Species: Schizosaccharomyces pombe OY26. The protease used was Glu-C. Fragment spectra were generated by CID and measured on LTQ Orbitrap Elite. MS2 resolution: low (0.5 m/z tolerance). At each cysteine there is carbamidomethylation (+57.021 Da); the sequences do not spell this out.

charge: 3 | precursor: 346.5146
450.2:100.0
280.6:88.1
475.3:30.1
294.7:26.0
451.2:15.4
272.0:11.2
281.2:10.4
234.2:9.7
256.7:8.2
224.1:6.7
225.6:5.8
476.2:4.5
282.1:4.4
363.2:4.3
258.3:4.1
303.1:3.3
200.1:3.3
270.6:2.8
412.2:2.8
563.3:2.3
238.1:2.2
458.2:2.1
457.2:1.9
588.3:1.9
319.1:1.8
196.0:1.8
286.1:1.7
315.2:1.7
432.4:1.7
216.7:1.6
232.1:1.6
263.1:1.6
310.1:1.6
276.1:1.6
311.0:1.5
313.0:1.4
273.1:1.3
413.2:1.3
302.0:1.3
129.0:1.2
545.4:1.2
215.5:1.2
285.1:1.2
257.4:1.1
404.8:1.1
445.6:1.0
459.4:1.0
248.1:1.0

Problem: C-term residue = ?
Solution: The residue is glutamate (E).

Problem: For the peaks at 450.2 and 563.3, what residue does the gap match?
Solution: Difference 113.1, in line with leucine or isoleucine (L/I) (residue mass 113.1).

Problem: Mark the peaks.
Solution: y3 +SKE 363.2, y4 +S 450.2, y4(2+) 225.6, y5 +I 563.3, b4 475.3, b4(2+) 238.1, b5(2+) +I 294.7, b4-17 458.2, y4+i 451.2, b4+i 476.2

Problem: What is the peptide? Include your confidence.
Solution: TKNMISSKE, 0.99

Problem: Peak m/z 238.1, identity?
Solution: The identity of the m/z 238.1 peak is b4(2+): the first 4 residues (TKNM), charge 2+.

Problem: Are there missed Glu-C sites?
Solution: No missed cleavages.